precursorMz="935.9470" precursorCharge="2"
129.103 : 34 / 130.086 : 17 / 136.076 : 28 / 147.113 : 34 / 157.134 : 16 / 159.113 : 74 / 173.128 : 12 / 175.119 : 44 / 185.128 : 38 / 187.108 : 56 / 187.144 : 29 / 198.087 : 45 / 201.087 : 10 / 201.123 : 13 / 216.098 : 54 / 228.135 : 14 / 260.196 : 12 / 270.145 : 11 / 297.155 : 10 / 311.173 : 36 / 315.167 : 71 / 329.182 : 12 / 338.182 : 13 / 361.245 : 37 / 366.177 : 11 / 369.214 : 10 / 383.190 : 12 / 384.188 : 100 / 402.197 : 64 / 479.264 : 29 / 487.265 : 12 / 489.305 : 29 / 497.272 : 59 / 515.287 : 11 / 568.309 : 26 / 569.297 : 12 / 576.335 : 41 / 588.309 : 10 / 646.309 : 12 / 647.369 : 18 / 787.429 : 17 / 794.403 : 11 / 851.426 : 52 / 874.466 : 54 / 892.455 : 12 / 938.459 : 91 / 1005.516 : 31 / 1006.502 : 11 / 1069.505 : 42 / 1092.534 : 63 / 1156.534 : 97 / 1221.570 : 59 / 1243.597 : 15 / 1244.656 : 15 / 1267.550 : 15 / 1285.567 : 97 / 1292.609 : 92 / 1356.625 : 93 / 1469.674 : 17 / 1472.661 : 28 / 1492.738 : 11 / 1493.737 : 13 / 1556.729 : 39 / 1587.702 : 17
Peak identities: 147.113 = y_1, 260.196 = y_2, 361.245 = y_3, 489.305 = y_4, 576.335 = y_5, 647.369 = y_6, 794.403 = y_7, 851.426 = y_8, 938.459 = y_9, 1069.505 = y_10, 1156.534 = y_11, 1285.567 = y_12, 1356.625 = y_13, 1469.674 = y_14, 1556.729 = y_15, 187.108 = b_2, 315.167 = b_3, 402.197 = b_4, 515.287 = b_5, 129.103 = y_1-18, 130.086 = y_1-17, 787.429 = y_8-64, 874.466 = y_9-64, 1092.534 = y_11-64, 1221.570 = y_12-64, 1267.550 = y_12-18, 1292.609 = y_13-64, 1492.738 = y_15-64, 297.155 = b_3-18, 384.188 = b_4-18, 497.272 = b_5-18, 568.309 = b_6-18, 569.297 = b_6-17, 159.113 = a_2, 157.134 = int(LA-28), 173.128 = int(SL-28), 185.128 = int(LA), 198.087 = int(QS-18), 201.087 = int(AE), 201.123 = int(SL), 216.098 = int(QS), 228.135 = int(VQ), 311.173 = int(QSL-18), 329.182 = int(QSL), 1493.737 = y_15-64 M+1
Peptide: SVQSLAESMSGM(ox)ASQTLK
Estimated confidence: 99%
Modifications: oxidation on M12; Formula: C75H131N21O30S2; Precursor error: -0.9 ppm; Bonds covered: 16 of 17; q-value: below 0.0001; Measured neutral mass: 1869.879 Da

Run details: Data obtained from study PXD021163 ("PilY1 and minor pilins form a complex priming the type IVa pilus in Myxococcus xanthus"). The sample is from Myxococcus xanthus DK 1622. Sample details: strain: DK1622 derivative. Proteolysis: trypsin. Acquisition instrument: Q Exactive.